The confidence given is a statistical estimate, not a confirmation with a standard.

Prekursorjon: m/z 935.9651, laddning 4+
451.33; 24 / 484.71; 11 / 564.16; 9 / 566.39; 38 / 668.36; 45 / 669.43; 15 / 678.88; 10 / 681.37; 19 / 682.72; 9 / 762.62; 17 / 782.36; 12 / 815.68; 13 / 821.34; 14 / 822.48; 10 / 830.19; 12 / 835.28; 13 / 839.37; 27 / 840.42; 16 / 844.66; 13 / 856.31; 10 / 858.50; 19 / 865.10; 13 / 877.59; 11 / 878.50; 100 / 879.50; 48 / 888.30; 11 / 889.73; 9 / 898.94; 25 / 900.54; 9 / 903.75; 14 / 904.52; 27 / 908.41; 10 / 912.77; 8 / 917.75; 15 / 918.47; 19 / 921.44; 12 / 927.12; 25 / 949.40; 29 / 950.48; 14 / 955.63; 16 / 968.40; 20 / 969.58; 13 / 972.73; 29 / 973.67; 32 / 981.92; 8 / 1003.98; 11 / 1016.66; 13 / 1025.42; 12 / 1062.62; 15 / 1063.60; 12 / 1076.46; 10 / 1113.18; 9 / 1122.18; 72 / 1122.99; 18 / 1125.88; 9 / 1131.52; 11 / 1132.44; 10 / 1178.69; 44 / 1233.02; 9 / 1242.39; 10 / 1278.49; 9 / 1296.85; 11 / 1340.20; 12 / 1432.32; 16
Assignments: y1 at 451.33; y6++ at 484.71; y2 at 566.39; b3 at 668.36; b3 M+1 at 669.43; y3 at 681.37; y4 at 782.36; y5 at 839.37; y5 M+1 at 840.42; b5 at 878.50; b5 M+1 at 879.50; y14++ at 898.94; y15++ at 955.63; y6 at 968.40; y6 M+1 at 969.58; b16++ at 1016.66; b7 at 1062.62; b7 M+1 at 1063.60; y7 at 1131.52; y8 at 1278.49; y22++ at 1340.20; y24++ at 1432.32
ID: (tmtpro)-YTVPLPSPVQDSENLSGESGTFYEGTDDK(tmtpro) [near certain, 99%]
Modifications: a TMTpro tag on the N-terminus and a TMTpro tag on K29
Formula: C152[13C]14H252N34[15N]4O59
Theoretical neutral mass: 3739.8238 Da
Bonds covered: 14 of 28
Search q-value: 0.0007
From protein: Microtubule-associated protein 2 (MAP2, P11137)
Organism: Homo sapiens
Measured neutral mass: 3739.831 Da

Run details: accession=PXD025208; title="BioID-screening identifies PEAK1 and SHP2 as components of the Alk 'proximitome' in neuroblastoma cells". This sample is of Homo sapiens origin. Conditions of this sample: strain: neuroblastoma cell line expressing inducible ALK-BirA*; material: cells; extract: streptavidin pull-down of biotinylated proteins. Digest: trypsin. Acquisition details: instrument Orbitrap Fusion Lumos, fragmentation CID. Expect fragment mass errors of up to 0.5 m/z.